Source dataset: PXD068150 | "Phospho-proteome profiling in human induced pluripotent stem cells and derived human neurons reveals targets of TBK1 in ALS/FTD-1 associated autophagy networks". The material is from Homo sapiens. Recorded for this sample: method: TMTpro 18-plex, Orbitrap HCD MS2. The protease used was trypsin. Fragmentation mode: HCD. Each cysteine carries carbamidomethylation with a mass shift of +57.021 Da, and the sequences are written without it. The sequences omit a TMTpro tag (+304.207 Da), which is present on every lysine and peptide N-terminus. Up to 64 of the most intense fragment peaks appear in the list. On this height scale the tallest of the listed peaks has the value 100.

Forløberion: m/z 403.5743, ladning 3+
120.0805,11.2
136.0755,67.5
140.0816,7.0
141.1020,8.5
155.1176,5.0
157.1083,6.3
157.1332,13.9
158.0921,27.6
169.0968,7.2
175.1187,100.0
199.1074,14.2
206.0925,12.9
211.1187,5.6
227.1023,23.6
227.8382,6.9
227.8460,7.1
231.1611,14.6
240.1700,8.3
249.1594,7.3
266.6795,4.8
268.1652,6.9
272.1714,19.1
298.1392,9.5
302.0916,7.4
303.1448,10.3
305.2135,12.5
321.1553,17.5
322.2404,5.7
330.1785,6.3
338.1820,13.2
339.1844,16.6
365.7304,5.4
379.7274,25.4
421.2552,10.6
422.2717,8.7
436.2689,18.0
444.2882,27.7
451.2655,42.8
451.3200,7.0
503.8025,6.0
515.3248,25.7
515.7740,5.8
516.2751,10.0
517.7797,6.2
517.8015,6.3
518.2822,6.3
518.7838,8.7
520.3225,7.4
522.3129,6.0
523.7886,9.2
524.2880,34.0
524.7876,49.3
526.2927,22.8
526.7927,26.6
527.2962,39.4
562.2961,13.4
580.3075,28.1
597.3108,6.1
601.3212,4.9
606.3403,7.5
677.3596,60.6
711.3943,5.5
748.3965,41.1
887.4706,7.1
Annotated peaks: y1 at 175.1187 | immonium Y at 136.0755 | y5 at 677.3596 | y3 at 451.2655 | y6 at 748.3965 | y4 at 580.3075 | y1-NH3 at 158.0921 | b2-NH3 at 515.3248 | b4++ at 379.7274 | internal PE at 227.1023 | b5++ at 436.2689 | y2-NH3 at 321.1553 | y5++ at 339.1844 | b1++ at 231.1611 | internal PE-CO at 199.1074 | y4-H2O at 562.2961 | y2 at 338.1820 | tag ion at 305.2135 | internal APE at 298.1392 | internal AP-CO at 141.1020 | internal AP at 169.0968 | y5-H2O++ at 330.1785 | y1-H2O at 157.1083 | b6++ at 517.8015 | b2++ at 266.6795
Possible identities:
1. RAPELYR (firm)
Calculated mass: 1207.6998 Da; Error: +1.1 ppm; Cleavages seen: 6 of 6; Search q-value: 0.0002; Source protein: Guanine nucleotide-exchange factor SEC12 (PREB, Q9HCU5); Position in protein: 5-11; Protein's organism: Homo sapiens; Neutral mass: 1207.701 Da; Residues whose order the peaks leave open: none